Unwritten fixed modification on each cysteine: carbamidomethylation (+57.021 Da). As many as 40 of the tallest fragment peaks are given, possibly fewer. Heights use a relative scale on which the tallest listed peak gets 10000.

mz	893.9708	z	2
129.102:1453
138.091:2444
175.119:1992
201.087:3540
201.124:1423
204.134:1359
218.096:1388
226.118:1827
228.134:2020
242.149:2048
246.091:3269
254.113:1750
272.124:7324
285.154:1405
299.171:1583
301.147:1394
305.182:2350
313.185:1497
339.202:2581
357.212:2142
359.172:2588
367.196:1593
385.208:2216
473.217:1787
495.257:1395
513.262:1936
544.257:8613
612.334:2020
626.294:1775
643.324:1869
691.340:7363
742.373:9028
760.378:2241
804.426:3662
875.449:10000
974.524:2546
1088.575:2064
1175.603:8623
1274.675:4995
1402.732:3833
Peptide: EAAIQVSNVAIFN[Ammonia-loss]AATGK
Estimated confidence: 0.70
Could also be: none close
Precursor neutral mass: 1785.927 Da
Identified fragments:
129.102 y1-H2O+
201.087 b2+
204.134 y2+
228.134 internal QV
242.149 internal IQ
254.113 b3-H2O+
272.124 b3+
285.154 internal NVA
301.147 internal VSN
305.182 y3+
313.185 internal AIQ
357.212 a4+
367.196 b4-H2O+
385.208 b4+
495.257 b5-H2O+
513.262 b5+
612.334 b6+
691.340 y7+
804.426 y8+
974.524 y10+
1088.575 y11+
1175.603 y12+
1274.675 y13+
1402.732 y14+

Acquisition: Protease used: trypsin. How were the ions fragmented? By HCD.